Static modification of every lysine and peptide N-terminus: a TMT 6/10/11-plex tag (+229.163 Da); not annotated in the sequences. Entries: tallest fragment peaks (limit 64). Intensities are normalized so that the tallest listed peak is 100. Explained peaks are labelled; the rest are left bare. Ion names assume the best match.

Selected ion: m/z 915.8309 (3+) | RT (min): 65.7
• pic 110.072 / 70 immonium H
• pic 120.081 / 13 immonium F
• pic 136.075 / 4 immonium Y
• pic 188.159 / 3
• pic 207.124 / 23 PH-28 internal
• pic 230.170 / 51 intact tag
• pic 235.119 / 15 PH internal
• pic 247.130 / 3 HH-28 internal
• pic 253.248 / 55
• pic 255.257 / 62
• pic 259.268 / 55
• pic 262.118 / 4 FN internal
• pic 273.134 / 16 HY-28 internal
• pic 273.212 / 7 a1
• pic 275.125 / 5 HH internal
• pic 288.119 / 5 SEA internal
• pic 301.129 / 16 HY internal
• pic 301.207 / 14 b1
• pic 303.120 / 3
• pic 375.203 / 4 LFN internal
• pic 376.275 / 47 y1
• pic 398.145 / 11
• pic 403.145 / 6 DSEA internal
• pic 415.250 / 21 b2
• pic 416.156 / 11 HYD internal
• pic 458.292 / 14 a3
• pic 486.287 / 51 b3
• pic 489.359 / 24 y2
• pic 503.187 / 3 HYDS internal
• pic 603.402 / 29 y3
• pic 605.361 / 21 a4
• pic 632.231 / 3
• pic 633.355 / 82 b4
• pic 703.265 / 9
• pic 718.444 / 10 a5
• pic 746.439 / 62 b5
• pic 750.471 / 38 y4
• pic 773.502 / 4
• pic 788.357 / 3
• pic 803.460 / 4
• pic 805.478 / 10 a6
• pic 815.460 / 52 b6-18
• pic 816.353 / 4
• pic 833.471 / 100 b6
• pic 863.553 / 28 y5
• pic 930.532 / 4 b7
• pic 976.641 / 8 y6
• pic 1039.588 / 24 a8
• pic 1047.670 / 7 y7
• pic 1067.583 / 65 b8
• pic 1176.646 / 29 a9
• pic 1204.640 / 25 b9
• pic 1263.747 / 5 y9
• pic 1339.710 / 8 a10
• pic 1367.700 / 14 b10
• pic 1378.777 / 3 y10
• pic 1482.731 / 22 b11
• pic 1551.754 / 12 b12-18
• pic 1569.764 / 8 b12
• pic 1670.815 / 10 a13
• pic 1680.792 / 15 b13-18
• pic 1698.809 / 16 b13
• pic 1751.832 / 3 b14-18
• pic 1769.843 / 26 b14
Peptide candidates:
1. ANAFLSPHHYDSEAILFNIK | 99%
Formula: C122[13C]8H195N29[15N]2O34 | Calculated mass: 2744.4692 Da | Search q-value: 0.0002 | Protein match: p54 protein (p54, O49927) | Organism: Pisum sativum

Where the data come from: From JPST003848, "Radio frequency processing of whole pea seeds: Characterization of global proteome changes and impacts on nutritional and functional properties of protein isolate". Taxonomy: Lathyrus oleraceus subsp. oleraceus. Recorded for this sample: material: seed protein isolate. The protein sample was treated with trypsin for digestion. Instrument | Q Exactive.